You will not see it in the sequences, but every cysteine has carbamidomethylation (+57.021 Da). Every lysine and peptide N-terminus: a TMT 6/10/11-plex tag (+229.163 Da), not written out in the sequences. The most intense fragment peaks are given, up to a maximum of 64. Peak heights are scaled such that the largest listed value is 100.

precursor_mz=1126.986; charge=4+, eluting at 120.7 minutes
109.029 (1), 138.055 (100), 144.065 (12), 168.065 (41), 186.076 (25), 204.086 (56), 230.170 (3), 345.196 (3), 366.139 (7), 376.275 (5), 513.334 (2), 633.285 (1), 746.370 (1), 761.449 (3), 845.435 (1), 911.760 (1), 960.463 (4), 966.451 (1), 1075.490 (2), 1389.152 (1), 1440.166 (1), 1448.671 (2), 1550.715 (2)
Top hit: no confident match

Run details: Material from Mus musculus was analysed. The sample: material: primary lung fibroblasts; tmt channels: control, hypoosmotic, hyperosmotic, low temperature, high temperature (duplicates) mixed in one run. The digest was prepared with trypsin. Acquired on Q Exactive with HCD.